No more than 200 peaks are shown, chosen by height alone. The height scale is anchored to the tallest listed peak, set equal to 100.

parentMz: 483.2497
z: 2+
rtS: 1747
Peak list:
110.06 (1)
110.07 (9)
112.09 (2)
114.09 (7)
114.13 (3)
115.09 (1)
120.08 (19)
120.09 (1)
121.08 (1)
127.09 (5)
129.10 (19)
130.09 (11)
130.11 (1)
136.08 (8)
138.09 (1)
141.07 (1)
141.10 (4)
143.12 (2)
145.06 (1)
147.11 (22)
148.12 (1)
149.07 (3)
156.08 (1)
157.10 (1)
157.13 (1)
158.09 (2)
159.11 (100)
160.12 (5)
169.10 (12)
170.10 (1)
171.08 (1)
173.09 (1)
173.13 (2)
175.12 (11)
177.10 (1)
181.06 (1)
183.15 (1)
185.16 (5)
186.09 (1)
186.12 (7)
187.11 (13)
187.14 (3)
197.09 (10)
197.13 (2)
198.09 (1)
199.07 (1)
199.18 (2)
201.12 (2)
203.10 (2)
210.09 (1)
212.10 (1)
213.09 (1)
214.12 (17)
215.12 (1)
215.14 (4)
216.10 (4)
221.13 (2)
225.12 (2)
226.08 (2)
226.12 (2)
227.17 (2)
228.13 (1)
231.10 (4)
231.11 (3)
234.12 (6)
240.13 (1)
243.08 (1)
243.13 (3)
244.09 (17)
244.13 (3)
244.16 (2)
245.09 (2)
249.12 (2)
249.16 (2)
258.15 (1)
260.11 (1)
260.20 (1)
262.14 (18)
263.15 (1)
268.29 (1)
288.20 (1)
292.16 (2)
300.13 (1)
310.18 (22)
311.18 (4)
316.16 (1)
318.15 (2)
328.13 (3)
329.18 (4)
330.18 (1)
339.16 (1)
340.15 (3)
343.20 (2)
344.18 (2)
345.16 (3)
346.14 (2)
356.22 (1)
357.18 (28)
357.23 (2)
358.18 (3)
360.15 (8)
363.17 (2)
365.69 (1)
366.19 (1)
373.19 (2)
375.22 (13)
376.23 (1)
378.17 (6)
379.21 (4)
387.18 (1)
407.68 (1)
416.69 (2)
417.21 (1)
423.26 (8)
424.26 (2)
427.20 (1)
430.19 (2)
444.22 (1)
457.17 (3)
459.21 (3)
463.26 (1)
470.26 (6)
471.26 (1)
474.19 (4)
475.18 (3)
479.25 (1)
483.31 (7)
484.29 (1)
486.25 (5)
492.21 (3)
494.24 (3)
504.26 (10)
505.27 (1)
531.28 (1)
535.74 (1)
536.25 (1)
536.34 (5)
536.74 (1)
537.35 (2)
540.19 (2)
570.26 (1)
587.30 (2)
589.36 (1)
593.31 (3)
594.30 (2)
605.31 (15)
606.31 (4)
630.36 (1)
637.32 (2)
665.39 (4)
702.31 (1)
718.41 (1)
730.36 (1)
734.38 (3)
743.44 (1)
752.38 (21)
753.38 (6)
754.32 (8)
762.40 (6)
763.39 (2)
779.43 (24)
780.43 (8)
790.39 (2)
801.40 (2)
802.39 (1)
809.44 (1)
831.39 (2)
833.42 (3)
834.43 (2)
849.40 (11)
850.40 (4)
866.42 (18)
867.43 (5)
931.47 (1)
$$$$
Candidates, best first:
* VNFTEIDK (prob. 99%)
Mods: none
Calculated mass: 964.4866 Da
Share of listed intensity explained: 34%
Bond coverage: 7 of 7
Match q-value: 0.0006
Taxon: Homo sapiens
Neutral mass: 964.485 Da
Stretches of unproven order: none
Ions assigned: 120.08 [immonium F]; 121.08 [immonium F M+1]; 129.10 [y(1)-H2O]; 130.09 [y(1)-NH3]; 130.11 [y(1)-H2O M+1]; 147.11 [y(1)]; 148.12 [y(1) M+1]; 186.12 [a(2)]; 197.09 [b(2)-NH3]; 214.12 [b(2)]; 244.13 [y(2)-H2O]; 262.14 [y(2)]; 263.15 [y(2) M+1]; 345.16 [internal NFT-H2O]; 360.15 [internal FTE-H2O]; 363.17 [internal NFT]; 375.22 [y(3)]; 376.23 [y(3) M+1]; 378.17 [internal FTE]; 444.22 [b(4)-H2O]; 459.21 [internal TEID]; 486.25 [y(4)-H2O]; 492.21 [internal NFTE]; 504.26 [y(4)]; 505.27 [y(4) M+1]; 587.30 [y(5)-H2O]; 605.31 [y(5)]; 734.38 [y(6)-H2O]; 752.38 [y(6)]; 753.38 [y(6) M+1]; 849.40 [y(7)-NH3]; 850.40 [y(7)-NH3 M+1]; 866.42 [y(7)]; 867.43 [y(7) M+1]
Probably co-isolated: SVNELIYK (2+, m/z 483.27): 187.11 [b(2)]; 310.18 [y(2)]; 423.26 [y(3)]; 430.19 [b(4)]; 536.34 [y(4)]; 665.39 [y(5)]; 779.43 [y(6)]

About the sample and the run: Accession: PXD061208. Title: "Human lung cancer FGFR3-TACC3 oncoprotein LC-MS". Sampled organism(s): Homo sapiens. RIPA lysis, anti-FLAG M2 bead immunoprecipitation, FASP trypsin digestion; nanoLC (C18, 60 min gradient) on Orbitrap Exploris 480 with FAIMS (-40/-60 V), DDA HCD, label-free. Enzyme used for proteolysis: trypsin. Fragmentation was carried out by HCD, with Orbitrap Exploris 480 as the instrument.